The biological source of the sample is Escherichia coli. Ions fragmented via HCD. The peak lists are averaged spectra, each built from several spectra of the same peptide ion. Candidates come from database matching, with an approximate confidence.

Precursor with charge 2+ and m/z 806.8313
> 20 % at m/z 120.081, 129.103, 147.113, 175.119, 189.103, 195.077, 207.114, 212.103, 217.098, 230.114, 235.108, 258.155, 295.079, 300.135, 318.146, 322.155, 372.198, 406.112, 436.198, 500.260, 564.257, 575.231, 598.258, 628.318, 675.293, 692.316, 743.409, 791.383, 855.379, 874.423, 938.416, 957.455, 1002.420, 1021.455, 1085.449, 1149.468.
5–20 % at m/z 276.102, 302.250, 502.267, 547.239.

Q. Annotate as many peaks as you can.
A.
| m/z | ion |
|---|---|
| 175.12 | y(1) |
| 322.16 | y(2) |
| 436.20 | y(3) |
| 564.26 | y(4) |
| 692.32 | y(5) |
| 855.38 | y(6) |
| 1002.42 | y(7) |
| 575.23 | y(8)++ |
| 235.11 | b(2) |
| 258.16 | y(2)-CH4SO |
| 372.20 | y(3)-CH4SO |
| 500.26 | y(4)-CH4SO |
| 628.32 | y(5)-CH4SO |
| 675.29 | y(5)-NH3 |
| 791.38 | y(6)-CH4SO |
| 938.42 | y(7)-CH4SO |
| 1085.45 | y(8)-CH4SO |
| 217.10 | b(2)-H2O |
| 318.15 | b(3)-H2O |
| 207.11 | a(2) |
| 212.10 | int(TQ-H2O) |
| 230.11 | int(TQ) |
| 276.10 | int(QM(ox)) |
| 295.08 | int(M(ox)M(ox)) |
| 120.08 | immonium F |

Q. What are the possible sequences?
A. FSTQM(ox)M(ox)YQQNM(ox)R
Probability correct: 0.99
Next best: nothing close

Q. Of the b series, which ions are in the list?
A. b2.

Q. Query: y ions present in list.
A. y1, y2, y3, y4, y5, y6, y7 and y8.

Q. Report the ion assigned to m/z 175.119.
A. The peak at m/z 175.119 is assigned to y(1), which represents the last residue (R), charge 1+.

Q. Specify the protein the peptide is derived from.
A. Flagellar hook-associated protein 3 (flgL, P29744), residues 3 to 14.